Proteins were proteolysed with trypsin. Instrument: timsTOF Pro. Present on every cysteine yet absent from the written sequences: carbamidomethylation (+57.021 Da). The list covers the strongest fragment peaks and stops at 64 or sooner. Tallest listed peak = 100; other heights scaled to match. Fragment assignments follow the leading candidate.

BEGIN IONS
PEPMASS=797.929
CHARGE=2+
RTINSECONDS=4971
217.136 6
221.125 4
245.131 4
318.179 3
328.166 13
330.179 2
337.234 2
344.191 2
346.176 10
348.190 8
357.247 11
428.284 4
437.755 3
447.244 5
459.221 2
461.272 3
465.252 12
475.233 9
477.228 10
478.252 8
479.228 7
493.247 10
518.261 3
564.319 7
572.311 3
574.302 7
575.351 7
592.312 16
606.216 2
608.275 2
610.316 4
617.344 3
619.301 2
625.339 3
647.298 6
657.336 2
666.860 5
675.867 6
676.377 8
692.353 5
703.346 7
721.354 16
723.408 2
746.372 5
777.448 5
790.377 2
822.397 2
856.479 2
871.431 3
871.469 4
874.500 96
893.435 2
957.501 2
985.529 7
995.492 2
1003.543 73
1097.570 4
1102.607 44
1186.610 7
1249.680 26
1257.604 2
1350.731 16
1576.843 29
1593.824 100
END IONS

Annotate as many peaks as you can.
357.25 = y3 +PLK, 428.28 = y4 +A, 575.35 = y5 +F, 777.45 = y7 +TT, 874.50 = y8 +P, 437.76 = y8++, 1003.54 = y9 +E, 1102.61 = y10 +V, 1249.68 = y11 +F, 625.34 = y11++, 1350.73 = y12 +T, 675.87 = y12++, 245.13 = b2 +ML, 346.18 = b3 +T, 493.25 = b4 +F, 592.31 = b5 +V, 721.35 = b6 +E, 856.48 = y8-H2O, 985.53 = y9-H2O, 666.86 = y12-H2O++, 723.41 = y13-H2O++, 328.17 = b3-H2O, 475.23 = b4-H2O, 574.30 = b5-H2O, 703.35 = b6-H2O, 217.14 = a2, 318.18 = a3, 465.25 = a4, 564.32 = a5, 330.18 = int TFV-H2O, 348.19 = int TFV, 461.27 = int LTFV, 518.26 = int PTTFA

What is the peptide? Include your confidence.
MLTFVEPTTFAPLK, probability 99%

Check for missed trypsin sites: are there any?
None present.